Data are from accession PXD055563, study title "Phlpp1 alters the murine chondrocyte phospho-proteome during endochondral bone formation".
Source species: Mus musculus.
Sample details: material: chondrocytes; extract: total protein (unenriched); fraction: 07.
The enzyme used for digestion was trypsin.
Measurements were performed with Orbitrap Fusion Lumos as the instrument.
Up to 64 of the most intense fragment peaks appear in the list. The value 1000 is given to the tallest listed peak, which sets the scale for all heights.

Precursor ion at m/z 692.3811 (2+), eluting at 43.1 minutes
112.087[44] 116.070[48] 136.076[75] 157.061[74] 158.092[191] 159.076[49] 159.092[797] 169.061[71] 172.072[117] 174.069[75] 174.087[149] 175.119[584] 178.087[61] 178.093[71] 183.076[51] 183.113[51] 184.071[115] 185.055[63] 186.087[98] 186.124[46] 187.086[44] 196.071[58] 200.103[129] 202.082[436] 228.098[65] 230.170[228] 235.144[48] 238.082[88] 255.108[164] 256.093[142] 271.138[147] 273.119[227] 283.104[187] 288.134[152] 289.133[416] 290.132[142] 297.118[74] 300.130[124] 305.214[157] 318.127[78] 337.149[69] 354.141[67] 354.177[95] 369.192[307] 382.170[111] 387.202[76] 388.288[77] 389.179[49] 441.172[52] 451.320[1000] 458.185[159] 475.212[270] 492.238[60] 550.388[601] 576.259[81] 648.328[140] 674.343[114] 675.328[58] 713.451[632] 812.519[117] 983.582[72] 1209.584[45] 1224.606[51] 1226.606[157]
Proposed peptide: NSAQGNVYVK[TMTpro] (0.99)
Mods: a TMTpro tag on K10
Mass error: -0.2 ppm
Matched intensity: 41%
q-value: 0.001
From protein: RNA-binding protein 39 (Rbm39, Q8VH51)
Organism: Mus musculus
Annotation: imm. Y at 136.076, a2 at 174.087, b2-H2O at 184.071, b2-NH3 at 185.055, b2 at 202.082, b3-H2O at 255.108, b3-NH3 at 256.093, int. GNV at 271.138, b3 at 273.119, int. QGN at 300.130, tag ion at 305.214, b5-NH3 at 441.172, y1 at 451.320, y2 at 550.388, y3 at 713.451, y4 at 812.519, y6 at 983.582